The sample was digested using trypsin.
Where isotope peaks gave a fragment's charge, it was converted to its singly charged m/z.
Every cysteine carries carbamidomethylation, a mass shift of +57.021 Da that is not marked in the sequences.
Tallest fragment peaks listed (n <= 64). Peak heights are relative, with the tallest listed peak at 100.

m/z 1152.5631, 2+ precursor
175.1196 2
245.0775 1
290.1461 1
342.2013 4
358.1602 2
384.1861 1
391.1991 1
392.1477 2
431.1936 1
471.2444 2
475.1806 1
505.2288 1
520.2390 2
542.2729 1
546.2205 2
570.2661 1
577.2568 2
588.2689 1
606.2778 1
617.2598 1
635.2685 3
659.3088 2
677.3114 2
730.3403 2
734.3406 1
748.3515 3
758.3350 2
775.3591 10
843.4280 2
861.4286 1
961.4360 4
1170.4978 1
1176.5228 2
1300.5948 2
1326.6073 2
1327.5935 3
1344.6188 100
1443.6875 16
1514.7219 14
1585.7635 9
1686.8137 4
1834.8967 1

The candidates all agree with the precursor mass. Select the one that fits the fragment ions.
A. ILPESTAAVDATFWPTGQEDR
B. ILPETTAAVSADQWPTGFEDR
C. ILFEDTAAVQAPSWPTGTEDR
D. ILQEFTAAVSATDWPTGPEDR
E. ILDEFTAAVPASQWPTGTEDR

Option: E; peptide: ILDEFTAAVPASQWPTGTEDR.

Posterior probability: 99%
Explained peaks: 1344.62 [y12], 1443.69 [y13], 1514.72 [y14], 775.36 [y7], 1585.76 [y15], 961.44 [y8], 342.20 [b3], 1686.81 [y16], 1327.59 [y12-NH3], 175.12 [y1], 392.15 [internal-DEF], 1176.52 [y10], 577.26 [y5], 358.16 [internal-LDE], 1326.61 [y12-H2O], 471.24 [b4], 758.34 [y7-NH3], 843.43 [b8-H2O], 520.24 [y4], 245.08 [internal-DE], 505.23 [internal-LDEF], 570.27 [internal-PASQW], 861.43 [b8], 391.20 [internal-FTAA], 290.15 [y2], 384.19 [internal-PASQ]